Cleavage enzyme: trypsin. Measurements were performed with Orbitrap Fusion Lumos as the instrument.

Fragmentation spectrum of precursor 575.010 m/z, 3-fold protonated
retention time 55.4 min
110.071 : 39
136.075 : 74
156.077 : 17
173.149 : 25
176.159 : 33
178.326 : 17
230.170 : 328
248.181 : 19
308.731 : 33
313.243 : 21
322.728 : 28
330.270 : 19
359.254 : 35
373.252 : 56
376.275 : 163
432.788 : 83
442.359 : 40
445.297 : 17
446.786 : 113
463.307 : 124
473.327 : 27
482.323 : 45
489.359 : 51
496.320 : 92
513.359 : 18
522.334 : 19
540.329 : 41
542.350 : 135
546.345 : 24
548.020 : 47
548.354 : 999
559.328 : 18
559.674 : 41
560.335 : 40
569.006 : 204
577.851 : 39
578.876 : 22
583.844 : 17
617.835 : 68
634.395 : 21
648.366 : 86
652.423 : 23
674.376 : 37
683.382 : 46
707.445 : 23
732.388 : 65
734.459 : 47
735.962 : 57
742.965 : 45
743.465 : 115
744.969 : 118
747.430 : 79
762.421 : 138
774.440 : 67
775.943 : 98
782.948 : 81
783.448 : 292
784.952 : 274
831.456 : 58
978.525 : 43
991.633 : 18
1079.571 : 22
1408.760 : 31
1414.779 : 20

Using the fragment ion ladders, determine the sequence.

Precursor (3+) at m/z 575.010: neutral mass 1722.008 Da.

y ladder, read from the C-terminal end, beginning with water plus a proton (19.018):
y1 376.275: +357.257 = K(+229.16)
y2 489.359: +113.084 = L/I
y3 732.388: +243.029 = Y(+79.97)
y4 831.456: +99.068 = V
y5 978.525: +147.069 = F
y6 1079.571: +101.046 = T
Step from the last y ion to MH+: 643.44 = maybe G + K(+229.16), after taking off the terminal +229.16; order not shown

From these steps alone: {643.44}TFVY(ph)LK(tmt). Mass does not tell L from I, so L stands for either.

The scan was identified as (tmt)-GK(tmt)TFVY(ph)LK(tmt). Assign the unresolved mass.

The gap of 643.44 is (tmt)-GK(tmt), calculated 643.442.
The whole peptide comes to 1722.009 Da, against 1722.008 measured.

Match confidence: high, 99%
Matched peaks: 376.275 y_1 | 489.359 y_2 | 732.388 y_3 | 831.456 y_4 | 978.525 y_5 | 1079.571 y_6 | 322.728 b_2 2+ | 373.252 b_3 2+ | 446.786 b_4 2+ | 991.633 b_5 | 496.320 b_5 2+ | 617.835 b_6 2+ | 674.376 b_7 2+ | 542.350 p-H3PO4 3+ | 569.006 p-H2O 3+ | 136.075 imm Y | 230.170 whole tag